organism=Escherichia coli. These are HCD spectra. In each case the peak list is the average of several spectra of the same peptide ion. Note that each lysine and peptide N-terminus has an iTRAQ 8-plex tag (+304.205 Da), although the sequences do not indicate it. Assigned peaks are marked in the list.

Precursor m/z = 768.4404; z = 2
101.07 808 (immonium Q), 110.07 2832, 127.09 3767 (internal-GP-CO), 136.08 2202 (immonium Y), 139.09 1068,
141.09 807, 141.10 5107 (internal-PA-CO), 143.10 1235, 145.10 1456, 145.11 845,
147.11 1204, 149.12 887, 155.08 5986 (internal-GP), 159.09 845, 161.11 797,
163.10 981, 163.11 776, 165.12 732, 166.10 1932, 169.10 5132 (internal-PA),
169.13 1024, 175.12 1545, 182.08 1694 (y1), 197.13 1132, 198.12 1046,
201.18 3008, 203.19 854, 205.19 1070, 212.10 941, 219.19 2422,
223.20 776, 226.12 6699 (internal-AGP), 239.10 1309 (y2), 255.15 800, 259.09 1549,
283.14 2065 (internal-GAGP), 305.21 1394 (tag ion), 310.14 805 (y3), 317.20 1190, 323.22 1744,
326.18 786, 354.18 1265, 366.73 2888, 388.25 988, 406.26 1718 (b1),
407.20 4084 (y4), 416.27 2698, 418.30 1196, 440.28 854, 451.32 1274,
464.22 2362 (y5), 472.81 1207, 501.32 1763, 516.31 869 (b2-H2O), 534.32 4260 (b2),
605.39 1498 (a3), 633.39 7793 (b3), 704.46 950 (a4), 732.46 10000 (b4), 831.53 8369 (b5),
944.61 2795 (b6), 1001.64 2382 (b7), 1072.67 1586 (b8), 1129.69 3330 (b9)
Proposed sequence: TQVVVLGAGPAGY
Certainty: 0.99
Molecular formula: C63[13C]7H114N17[15N]O20 | Matched intensity: 64% | Backbone bonds with an ion: 12 of 12 | Stretches of unproven order: none